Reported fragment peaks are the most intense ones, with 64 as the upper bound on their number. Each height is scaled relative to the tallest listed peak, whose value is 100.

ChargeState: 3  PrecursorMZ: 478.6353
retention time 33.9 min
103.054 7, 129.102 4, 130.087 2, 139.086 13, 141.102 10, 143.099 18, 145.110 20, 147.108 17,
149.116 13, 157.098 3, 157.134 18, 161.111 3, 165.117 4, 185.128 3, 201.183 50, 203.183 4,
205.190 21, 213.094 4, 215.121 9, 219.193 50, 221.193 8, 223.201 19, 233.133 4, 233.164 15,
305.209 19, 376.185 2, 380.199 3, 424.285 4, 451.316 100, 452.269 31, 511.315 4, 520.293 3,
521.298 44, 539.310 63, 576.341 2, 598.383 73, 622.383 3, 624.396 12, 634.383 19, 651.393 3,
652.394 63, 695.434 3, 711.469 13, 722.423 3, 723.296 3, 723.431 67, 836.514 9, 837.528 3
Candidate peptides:
1. (+304.21)-YALALFK(+304.21) - 98%
PTMs: an iTRAQ 8-plex tag on the N-terminus and an iTRAQ 8-plex tag on K7
Monoisotopic mass: 1432.8903 Da
Intensity explained: 59%
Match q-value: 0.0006
Protein's organism: Acanthochromis polyacanthus
Precursor neutral mass: 1432.884 Da
Order not shown by the fragments: Y1-A2
Fragment annotation: 157.134 is internal AL-CO, 185.128 is internal AL, 305.209 is whole tag, 451.316 is y1, 511.315 is a2, 521.298 is b2-H2O, 539.310 is b2, 598.383 is y2, 624.396 is a3, 634.383 is b3-H2O, 652.394 is b3, 695.434 is a4, 711.469 is y3, 723.431 is b4, 836.514 is b5

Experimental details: Source species: Acanthochromis polyacanthus. Whole brain proteins from AllPrep flow-through, acetone precipitated, urea lysis, trypsin digestion, Sep-Pak desalting, iTRAQ 8-plex labelling of pooled samples, SCX fractionation into 15 fractions, nanoLC-MS/MS on Q Exactive HF, positive mode, top-10 HCD, three technical replicates. Conditions of this sample: material: whole brain; time: juvenile, 5 weeks old; extract: protein, tryptic peptides, SCX fractionated; mixed channels: control and elevated CO2 (short-term, long-term, inter-generational) for sensitive and tolerant parental phenotypes. Cleaved with trypsin. Instrument of acquisition: Q Exactive HF.